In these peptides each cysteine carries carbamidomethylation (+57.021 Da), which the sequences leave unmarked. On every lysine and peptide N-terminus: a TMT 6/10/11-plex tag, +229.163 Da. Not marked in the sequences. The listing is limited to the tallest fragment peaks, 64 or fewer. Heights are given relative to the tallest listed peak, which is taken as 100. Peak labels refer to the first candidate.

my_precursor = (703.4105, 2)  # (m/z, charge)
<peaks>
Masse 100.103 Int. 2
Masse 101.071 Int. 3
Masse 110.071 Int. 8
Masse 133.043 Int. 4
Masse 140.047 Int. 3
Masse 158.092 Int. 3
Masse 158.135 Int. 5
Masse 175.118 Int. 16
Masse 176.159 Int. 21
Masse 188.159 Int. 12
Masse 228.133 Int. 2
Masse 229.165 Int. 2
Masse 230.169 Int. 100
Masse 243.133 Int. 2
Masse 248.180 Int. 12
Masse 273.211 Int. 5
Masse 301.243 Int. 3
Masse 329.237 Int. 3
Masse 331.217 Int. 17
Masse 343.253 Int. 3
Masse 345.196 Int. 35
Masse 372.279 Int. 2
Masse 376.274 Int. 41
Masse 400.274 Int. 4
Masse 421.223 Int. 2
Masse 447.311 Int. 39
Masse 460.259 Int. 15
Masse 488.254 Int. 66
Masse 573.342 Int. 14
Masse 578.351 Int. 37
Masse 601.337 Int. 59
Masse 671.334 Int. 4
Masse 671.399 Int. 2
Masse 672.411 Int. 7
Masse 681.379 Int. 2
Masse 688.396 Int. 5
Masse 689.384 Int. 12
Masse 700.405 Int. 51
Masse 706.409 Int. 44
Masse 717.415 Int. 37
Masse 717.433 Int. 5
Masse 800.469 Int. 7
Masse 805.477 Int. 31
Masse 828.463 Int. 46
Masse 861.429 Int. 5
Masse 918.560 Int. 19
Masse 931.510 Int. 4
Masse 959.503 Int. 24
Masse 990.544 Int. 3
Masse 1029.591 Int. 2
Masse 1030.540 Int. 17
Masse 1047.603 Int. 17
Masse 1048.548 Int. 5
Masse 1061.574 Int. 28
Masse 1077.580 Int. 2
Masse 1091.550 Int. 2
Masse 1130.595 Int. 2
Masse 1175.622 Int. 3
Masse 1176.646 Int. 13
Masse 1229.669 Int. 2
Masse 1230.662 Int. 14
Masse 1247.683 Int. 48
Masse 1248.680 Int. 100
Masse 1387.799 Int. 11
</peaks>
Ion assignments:
* 101.071 = imm. Q
* 228.133 = internal VQ
* 230.169 = intact tag
* 243.133 = internal EL
* 331.217 = a1
* 345.196 = y4-NH3++
* 376.274 = y1
* 447.311 = y2
* 460.259 = a2
* 488.254 = b2
* 573.342 = a3
* 578.351 = y3
* 601.337 = b3
* 672.411 = a4
* 688.396 = y4-H2O
* 689.384 = y4-NH3
* 700.405 = b4
* 706.409 = y4
* 800.469 = a5
* 805.477 = y5
* 828.463 = b5
* 918.560 = y6
* 931.510 = a6
* 959.503 = b6
* 1029.591 = y7-H2O
* 1030.540 = b7
* 1047.603 = y7
Putative peptide: EELVQMAK, probability 0.99
Modifications: only the fixed ones | Calculated monoisotopic mass: 1404.8052 Da | Backbone bonds with an ion: 7 of 7 | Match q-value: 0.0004 | Precursor neutral mass: 1404.806 Da | Residues whose order the peaks leave open: none

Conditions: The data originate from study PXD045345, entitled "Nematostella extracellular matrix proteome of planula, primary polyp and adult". The sample was sourced from Nematostella vectensis. Experimental condition: material: decellularized mesoglea (extracellular matrix). Cleavage enzyme: trypsin. Acquisition instrument: Q Exactive.